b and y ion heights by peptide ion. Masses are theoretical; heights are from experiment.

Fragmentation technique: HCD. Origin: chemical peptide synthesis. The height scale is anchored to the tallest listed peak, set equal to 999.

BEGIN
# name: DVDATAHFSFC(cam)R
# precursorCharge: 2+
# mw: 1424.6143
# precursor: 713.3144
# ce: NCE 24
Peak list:
(175.119 100) [y1]
(215.103 190) [b2]
(330.130 370) [b3]
(335.150 80) [y2]
(401.167 270) [b4]
(427.192 220) [y6++]
(462.711 160) [y7++]
(482.218 120) [y3]
(502.214 170) [b5]
(513.235 270) [y8++]
(548.753 859) [y9++]
(569.250 400) [y4]
(573.251 120) [b6]
(606.267 929) [y10++]
(655.801 400) [y11++]
(710.310 390) [b7]
(716.318 889) [y5]
(853.377 999) [y6]
(857.379 260) [b8]
(924.414 689) [y7]
(944.411 80) [b9]
(1025.462 440) [y8]
(1091.479 50) [b10]
(1096.499 120) [y9]
(1211.526 340) [y10]
(1251.510 50) [b11]
END

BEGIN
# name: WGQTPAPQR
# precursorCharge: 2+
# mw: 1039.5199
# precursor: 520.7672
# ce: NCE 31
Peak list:
(175.119 60) [y1]
(244.108 60) [b2]
(284.664 50) [y5++]
(303.178 20) [y2]
(372.167 90) [b3]
(400.230 140) [y3]
(471.267 50) [y4]
(473.214 50) [b4]
(568.320 999) [y5]
(669.368 260) [y6]
(797.426 70) [y7]
(854.448 240) [y8]
END

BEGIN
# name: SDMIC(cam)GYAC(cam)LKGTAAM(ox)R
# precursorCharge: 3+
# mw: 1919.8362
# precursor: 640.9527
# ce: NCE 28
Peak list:
(175.119 30) [y1]
(203.066 80) [b2]
(334.107 290) [b3]
(447.191 60) [b4]
(464.229 20) [y4]
(512.257 30) [y9++]
(547.776 60) [y10++]
(565.276 10) [y5]
(622.298 110) [y6]
(629.308 60) [y11++]
(657.818 350) [y12++]
(729.315 60) [b13++]
(737.834 999) [y13++]
(750.393 50) [y7]
(794.376 260) [y14++]
(859.896 80) [y15++]
(863.477 20) [y8]
(917.409 10) [y16++]
(1023.507 20) [y9]
(1094.545 20) [y10]
END

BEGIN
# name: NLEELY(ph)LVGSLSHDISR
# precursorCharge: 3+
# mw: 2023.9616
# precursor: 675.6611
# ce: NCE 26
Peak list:
(175.119 30) [y1]
(228.134 340) [b2]
(262.151 10) [y2]
(357.177 150) [b3]
(375.235 20) [y3]
(414.222 10) [y7++]
(457.738 30) [y8++]
(486.249 150) [y9++]
(490.262 20) [y4]
(535.783 70) [y10++]
(592.325 110) [y11++]
(627.321 30) [y5]
(713.840 320) [y12++]
(714.353 170) [y6]
(770.382 340) [y13++]
(827.437 30) [y7]
(834.903 370) [y14++]
(842.333 10) [b6]
(899.425 999) [y15++]
(914.469 50) [y8]
(955.967 20) [y16++]
(971.490 200) [y9]
(1070.559 50) [y10]
(1183.643 30) [y11]
END

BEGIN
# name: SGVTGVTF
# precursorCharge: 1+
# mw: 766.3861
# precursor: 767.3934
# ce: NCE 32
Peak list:
(166.086 100) [y1]
(244.129 260) [b3]
(267.134 699) [y2]
(345.177 390) [b4]
(402.198 999) [b5]
(501.267 480) [b6]
(524.271 80) [y5]
(602.314 140) [b7]
END

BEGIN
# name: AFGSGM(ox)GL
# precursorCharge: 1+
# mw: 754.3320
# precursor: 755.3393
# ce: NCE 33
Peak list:
(189.123 120) [y2]
(219.113 310) [b2]
(276.134 240) [b3]
(336.159 999) [y3]
(363.166 110) [b4]
(393.180 430) [y4]
(420.188 230) [b5]
(480.212 290) [y5]
(537.234 450) [y6]
(567.223 170) [b6]
(624.245 100) [b7]
(684.302 290) [y7]
END